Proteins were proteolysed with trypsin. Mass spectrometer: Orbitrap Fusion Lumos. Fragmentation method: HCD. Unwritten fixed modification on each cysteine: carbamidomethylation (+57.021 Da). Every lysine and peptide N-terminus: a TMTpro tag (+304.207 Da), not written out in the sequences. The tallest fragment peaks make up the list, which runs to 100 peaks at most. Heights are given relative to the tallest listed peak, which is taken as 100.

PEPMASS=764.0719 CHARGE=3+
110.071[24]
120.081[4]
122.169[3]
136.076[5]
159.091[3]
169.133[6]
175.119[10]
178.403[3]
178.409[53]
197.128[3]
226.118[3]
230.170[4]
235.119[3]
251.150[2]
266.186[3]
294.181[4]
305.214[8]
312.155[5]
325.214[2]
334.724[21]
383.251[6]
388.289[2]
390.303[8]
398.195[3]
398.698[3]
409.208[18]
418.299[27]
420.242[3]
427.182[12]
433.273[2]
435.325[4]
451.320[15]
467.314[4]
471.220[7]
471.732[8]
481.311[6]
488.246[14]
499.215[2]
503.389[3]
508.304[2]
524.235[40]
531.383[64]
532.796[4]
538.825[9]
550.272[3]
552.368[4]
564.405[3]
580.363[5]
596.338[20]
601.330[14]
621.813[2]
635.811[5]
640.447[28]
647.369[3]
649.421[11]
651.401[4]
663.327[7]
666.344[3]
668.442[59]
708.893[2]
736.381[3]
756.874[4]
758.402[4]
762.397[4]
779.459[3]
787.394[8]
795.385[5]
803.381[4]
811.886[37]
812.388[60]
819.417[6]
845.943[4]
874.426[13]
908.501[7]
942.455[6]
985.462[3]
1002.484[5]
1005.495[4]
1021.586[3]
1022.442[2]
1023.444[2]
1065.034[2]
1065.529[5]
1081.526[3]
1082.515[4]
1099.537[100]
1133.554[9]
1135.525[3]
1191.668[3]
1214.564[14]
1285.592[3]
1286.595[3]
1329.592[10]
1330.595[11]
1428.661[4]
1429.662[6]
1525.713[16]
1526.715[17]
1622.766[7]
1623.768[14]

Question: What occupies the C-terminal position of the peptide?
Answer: R = arginine.

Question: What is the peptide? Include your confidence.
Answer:
- ILHPPVDDPQSGELPSER - 99%

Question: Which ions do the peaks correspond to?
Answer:
  175.119 y1 +R
  488.246 y4 +PSE
  601.330 y5 +L
  787.394 y7 +GE
  874.426 y8 +S
  1002.484 y9 +Q
  1099.537 y10 +P
  550.272 y10^2
  1214.564 y11 +D
  1329.592 y12 +D
  1428.661 y13 +V
  1525.713 y14 +P
  1622.766 y15 +P
  811.886 y15^2
  418.299 b1 +I
  531.383 b2 +L
  668.442 b3 +H
  334.724 b3^2
  383.251 b4^2 +P
  481.311 b6^2 +PV
  538.825 b7^2 +D
  1191.668 b8 +D
  596.338 b8^2
  708.893 b10^2 +PQ
  471.220 y4-NH3
  985.462 y9-NH3
  1081.526 y10-H2O
  1082.515 y10-NH3
  803.381 y15-NH3^2
  390.303 a1
  503.389 a2
  640.447 a3
  758.402 precursor-NH3^3
  169.133 int(PV-CO)
  197.128 int(PV)
  226.118 int(PQ)
  235.119 int(HP)
  251.150 int(LH)
  294.181 int(PPV)
  312.155 int(PVD)
  409.208 int(PPVD)
  427.182 int(PVDD)
  499.215 int(PQSGE)
  524.235 int(PPVDD)
  110.071 imm. H
  305.214 whole tag
  812.388 y15^2 iso1
  1330.595 y12 iso1
  1429.662 y13 iso1
  1526.715 y14 iso1